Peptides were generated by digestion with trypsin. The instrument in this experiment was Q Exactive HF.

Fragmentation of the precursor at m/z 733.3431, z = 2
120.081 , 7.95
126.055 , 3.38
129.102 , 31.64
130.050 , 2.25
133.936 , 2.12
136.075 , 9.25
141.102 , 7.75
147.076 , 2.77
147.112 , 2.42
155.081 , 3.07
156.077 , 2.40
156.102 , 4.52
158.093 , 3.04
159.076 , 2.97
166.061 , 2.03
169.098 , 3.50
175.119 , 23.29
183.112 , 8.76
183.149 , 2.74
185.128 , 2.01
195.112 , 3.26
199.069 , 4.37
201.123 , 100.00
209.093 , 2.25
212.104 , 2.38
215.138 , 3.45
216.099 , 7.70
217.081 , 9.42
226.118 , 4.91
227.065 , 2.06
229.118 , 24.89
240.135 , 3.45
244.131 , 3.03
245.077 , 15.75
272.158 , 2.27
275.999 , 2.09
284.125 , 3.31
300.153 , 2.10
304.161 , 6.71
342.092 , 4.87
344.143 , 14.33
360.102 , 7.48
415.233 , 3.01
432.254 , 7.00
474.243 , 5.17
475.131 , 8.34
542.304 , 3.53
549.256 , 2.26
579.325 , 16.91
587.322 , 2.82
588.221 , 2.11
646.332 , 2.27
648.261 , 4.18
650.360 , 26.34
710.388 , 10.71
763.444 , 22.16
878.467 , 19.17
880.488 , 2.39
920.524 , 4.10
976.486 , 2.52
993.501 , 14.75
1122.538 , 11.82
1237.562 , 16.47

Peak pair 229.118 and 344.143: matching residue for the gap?
With a residue mass of 115.027, aspartate (D) matches the gap of 115.025.

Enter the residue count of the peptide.
Peptide length = 12 residues.

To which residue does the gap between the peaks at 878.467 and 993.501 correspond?
Subtraction gives 115.034, which matches the residue mass of aspartate (D) (115.027).

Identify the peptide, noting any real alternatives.
DLDEDDLAFKER
Reliability: 0.99

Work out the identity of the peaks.
imm. F	120.081
y(1)-NH3	158.093
y(1)	175.119
internal LA	185.128
a(2)	201.123
internal DE-CO	217.081
internal DE-H2O	227.065
b(2)	229.118
internal DE	245.077
internal DLA	300.153
y(2)	304.161
internal DED-H2O	342.092
b(3)	344.143
internal DED	360.102
y(3)-NH3	415.233
y(3)	432.254
internal DEDD	475.131
y(4)	579.325
b(5)	588.221
y(5)	650.360
y(6)	763.444
y(7)	878.467
y(8)-NH3	976.486
y(8)	993.501
y(9)	1122.538
y(10)	1237.562

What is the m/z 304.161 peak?
mz=304.161; ion=y(2); description=the last 2 residues (ER), charge 1+

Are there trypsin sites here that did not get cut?
Uncut after K10; total 1.